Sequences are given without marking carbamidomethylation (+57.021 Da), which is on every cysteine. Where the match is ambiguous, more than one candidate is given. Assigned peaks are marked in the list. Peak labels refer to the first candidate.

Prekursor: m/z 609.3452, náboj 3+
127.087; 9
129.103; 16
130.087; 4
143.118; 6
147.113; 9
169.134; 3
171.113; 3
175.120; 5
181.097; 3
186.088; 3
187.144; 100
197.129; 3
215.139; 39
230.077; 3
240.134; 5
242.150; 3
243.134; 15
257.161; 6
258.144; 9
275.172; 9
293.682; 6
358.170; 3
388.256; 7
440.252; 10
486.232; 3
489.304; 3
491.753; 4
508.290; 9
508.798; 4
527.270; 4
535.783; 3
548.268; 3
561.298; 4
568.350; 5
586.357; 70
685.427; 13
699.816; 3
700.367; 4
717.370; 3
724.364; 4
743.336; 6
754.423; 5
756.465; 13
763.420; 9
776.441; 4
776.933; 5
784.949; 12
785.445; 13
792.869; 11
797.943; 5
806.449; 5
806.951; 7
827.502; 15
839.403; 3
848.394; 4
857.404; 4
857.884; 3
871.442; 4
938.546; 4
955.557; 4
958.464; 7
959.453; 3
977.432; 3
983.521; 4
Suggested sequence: unknown
Observed mass: 1825.014 Da

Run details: The sample was sourced from Burkholderia sp. H5.7(2011). The sample: strain: SRS-46; genome: SAMN08567954; material: cells; treatment: uranyl nitrate; dose: 1000 µM uranium; time: 1 day; medium: 4 M medium with 0.04% yeast extract. For digestion, trypsin was used. MS/MS acquired on Q Exactive.